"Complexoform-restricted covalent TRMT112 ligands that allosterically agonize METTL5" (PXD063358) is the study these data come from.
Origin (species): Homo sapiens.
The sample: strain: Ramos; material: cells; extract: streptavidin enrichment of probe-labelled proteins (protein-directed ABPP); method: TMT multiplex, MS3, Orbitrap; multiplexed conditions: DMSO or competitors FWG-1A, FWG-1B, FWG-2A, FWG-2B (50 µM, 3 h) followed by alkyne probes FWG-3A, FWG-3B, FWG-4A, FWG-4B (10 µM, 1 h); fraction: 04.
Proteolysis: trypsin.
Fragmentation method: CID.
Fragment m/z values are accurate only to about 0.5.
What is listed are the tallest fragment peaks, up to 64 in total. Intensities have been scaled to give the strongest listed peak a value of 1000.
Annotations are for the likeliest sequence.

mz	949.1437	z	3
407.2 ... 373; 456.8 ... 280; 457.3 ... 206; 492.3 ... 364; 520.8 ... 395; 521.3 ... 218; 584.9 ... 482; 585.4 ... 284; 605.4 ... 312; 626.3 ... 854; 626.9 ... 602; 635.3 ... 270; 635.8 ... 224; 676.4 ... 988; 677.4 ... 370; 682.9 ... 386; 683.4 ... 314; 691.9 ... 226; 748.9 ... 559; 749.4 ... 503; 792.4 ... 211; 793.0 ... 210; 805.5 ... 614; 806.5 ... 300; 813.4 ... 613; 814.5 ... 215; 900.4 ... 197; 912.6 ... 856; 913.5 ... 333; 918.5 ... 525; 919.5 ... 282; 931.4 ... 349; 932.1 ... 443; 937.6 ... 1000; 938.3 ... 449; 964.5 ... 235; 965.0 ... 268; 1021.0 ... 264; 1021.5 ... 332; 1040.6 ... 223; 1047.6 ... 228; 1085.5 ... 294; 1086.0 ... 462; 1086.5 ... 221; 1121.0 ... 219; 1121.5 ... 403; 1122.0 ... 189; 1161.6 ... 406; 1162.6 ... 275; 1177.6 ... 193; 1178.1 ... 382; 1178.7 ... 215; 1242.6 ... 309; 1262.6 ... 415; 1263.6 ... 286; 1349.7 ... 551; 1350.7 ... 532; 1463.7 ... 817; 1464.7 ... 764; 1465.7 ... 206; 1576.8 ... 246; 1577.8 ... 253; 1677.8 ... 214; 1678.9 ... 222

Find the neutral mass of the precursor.
M = (m/z − 1.00728) × 3 = 2844.409 Da.

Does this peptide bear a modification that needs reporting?
Yes, it is modified: a TMTpro tag on the N-terminus.

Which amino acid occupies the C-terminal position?
Arginine, i.e. R.

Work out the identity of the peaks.
676.4 is y6 or b3, 912.6 is b5, 1463.7 is y13, 1464.7 is y13 iso1, 805.5 is y7, 813.4 is b4, 748.9 is b10^2, 1349.7 is y12, 1350.7 is y12 iso1, 918.5 is y8, 584.9 is b7^2, 1262.6 is y11, 1161.6 is y10, 1121.5 is b17^2, 520.8 is b6^2, 407.2 is b4^2, 492.3 is y4, 913.5 is b5 iso1, 1021.5 is b15^2, 605.4 is y5, 1242.6 is b19^2, 806.5 is y7 iso1, 1085.5 is y19^2 or b16^2, 1263.6 is y11 iso1, 919.5 is y8 iso1, 456.8 is b5^2, 1162.6 is y10 iso1, 635.3 is b8^2, 965.0 is b14^2, 1577.8 is y14 iso1, 1576.8 is y14, 1047.6 is y9, 691.9 is b9^2, 1040.6 is b6, 1678.9 is y15 iso1, 814.5 is b4 iso1, 1677.8 is y15, 792.4 is b11^2, 900.4 is b13^2 or y8-18, 1177.6 is b18^2

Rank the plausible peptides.
[TMTpro]-ENQHVQQTLNSTNEIEALETSR 99%